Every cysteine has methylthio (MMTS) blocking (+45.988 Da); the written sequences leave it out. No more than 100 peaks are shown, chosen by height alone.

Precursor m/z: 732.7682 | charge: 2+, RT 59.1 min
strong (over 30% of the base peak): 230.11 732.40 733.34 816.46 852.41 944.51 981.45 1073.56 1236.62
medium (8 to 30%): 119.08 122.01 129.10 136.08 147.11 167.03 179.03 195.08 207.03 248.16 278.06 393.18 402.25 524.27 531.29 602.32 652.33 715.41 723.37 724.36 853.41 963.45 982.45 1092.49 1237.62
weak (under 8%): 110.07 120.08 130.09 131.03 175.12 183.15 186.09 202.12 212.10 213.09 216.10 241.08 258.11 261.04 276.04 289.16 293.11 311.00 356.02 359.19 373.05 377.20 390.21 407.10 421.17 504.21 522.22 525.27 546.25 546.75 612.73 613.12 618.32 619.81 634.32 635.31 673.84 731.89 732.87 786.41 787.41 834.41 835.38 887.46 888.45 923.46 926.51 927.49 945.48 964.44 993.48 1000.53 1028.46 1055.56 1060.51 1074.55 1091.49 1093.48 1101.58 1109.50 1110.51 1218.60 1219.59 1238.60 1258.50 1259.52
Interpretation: GCCQEEAQFETK 0.99
Mods: only the fixed ones | Calculated mass: 1463.5189 Da | Precursor error: +2.0 ppm | Backbone bonds with an ion: 10 of 11 | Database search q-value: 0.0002 | Neutral mass: 1463.522 Da
Fragment assignments: Imm-F 120.08, y1-H2O 129.10, y1-NH3 130.09, y1 147.11, a2 179.03, b2 207.03, y2 248.16, b3 356.02, y3-H2O 359.19, y3 377.20, int(CQE) 407.10, y4 524.27, y4 iso1 525.27, y9-H2O 2+ 546.25, y9-H2O 2+ iso1 546.75, b5 613.12, y5-H2O 634.32, y5-NH3 635.31, y5 652.33, y6 723.37, y7-NH3 835.38, y7 852.41, y7 iso1 853.41, y8-H2O 963.45, y8 981.45, y8 iso1 982.45, y9-H2O 1091.49, y9-NH3 1092.49, y9-NH3 iso1 1093.48, y9 1109.50, y9 iso1 1110.51, y10 1258.50, y10 iso1 1259.52
Probable co-eluting peptide: TQYEQTLAELNR [z=2] - y1 175.12, b2 230.11, y2 289.16, b3 393.18, y3 402.25, b4 522.22, y4 531.29, y5 602.32, y6 715.41, y7 816.46, y8 944.51, y9 1073.56, y10 1236.62

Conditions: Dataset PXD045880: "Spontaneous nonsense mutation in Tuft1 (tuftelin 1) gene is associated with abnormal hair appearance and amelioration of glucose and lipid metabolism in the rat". Taxon: Rattus norvegicus. Sample conditions: strain: BXH6 recombinant inbred; material: liver; genotype: wild type. The peptides result from digestion with trypsin. Spectra were recorded on Orbitrap Exploris 480 using HCD fragmentation.